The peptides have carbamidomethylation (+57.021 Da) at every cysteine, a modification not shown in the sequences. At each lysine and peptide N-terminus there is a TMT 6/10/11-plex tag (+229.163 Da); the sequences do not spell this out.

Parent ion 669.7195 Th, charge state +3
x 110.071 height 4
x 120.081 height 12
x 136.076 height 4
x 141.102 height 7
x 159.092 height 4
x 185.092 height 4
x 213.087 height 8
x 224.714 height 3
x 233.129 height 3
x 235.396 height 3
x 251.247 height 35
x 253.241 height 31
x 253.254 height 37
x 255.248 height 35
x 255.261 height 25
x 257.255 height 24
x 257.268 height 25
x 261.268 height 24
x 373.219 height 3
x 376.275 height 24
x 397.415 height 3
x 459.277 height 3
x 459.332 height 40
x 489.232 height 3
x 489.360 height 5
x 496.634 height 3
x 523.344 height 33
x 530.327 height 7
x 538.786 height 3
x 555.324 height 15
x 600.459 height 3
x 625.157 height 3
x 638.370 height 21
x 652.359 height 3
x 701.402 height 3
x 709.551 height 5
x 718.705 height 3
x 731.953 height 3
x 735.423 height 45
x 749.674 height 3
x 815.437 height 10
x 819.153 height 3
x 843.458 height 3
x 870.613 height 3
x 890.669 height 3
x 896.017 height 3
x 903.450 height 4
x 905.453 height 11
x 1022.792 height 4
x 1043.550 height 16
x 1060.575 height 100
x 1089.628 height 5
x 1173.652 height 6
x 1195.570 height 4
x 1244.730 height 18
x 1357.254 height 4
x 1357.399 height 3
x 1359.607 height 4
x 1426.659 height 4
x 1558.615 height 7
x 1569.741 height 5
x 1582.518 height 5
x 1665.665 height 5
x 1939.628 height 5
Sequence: WRPYLDLVPDFK (firm, 99%)
Monoisotopic mass: 2006.1395 Da | Explained intensity: 39% | Measured neutral mass: 2006.137 Da | Residues the ladder does not order: W1-D6
Interpreted peaks: 120.081 = imm F | 136.076 = imm Y | 159.092 = imm W | 376.275 = y1 | 489.232 = internal PYLD | 523.344 = y2 | 555.324 = b2-NH3 | 638.370 = y3 | 735.423 = y4 | 815.437 = b4-NH3 | 1043.550 = b6-NH3 | 1060.575 = b6 | 1173.652 = b7

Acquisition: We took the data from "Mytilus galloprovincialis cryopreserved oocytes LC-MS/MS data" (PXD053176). organism=Mytilus galloprovincialis. Recorded for this sample: material: oocytes; multiplexed conditions: seawater control, DMSO 1.5 M, ethylene glycol 1.5 M, each cryoprotectant with flash freezing or monitored slow freezing; fraction: 7. The proteins were cleaved with trypsin. Tandem mass spectra were obtained on LTQ Orbitrap Elite.